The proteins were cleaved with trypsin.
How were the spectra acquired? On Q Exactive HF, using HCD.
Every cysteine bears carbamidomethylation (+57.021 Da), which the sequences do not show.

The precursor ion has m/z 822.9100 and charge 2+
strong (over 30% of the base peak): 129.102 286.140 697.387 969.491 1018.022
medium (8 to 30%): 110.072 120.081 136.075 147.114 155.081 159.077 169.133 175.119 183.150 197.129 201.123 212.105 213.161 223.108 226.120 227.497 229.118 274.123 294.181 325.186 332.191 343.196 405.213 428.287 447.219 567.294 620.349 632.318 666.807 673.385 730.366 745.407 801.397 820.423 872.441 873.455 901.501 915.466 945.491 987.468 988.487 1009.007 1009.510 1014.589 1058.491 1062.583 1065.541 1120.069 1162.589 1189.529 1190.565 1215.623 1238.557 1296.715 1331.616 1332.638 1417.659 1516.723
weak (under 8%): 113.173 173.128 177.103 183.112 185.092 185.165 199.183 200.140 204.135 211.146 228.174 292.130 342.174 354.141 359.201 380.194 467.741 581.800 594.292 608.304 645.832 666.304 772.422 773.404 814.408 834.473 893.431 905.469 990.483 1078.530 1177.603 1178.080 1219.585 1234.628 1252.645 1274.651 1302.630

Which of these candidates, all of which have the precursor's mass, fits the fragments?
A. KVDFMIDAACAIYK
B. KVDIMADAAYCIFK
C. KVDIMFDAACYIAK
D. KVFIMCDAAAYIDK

Which one? B, KVDIMADAAYCIFK.

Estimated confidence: confident, 99%
Annotation:
imm F: 120.081
y1-H2O+: 129.102
imm Y: 136.075
y1+: 147.114
b2-NH3+: 211.146
b2+: 228.174
y2+: 294.181
b3-H2O+: 325.186
b3+: 343.196
y4+: 567.294
y5+: 730.366
y6+: 801.397
precursor-NH3++: 814.408
y7+: 872.441
b9+: 915.466
y8+: 987.468
y9+: 1058.491
b10+: 1078.530
y10+: 1189.529
b11+: 1238.557
y11+: 1302.630
y12+: 1417.659
y13+: 1516.723
Further peaks fit a co-eluting peptide: LDGFPPGRPSLDNLDQICLPSR/3 at m/z 823.08, with y1+ 175.119, b2+ 229.118, b3+ 286.140, y5+ 632.318, y6+ 745.407, y8+ 988.487, y10+ 1215.623, b12+ 1252.645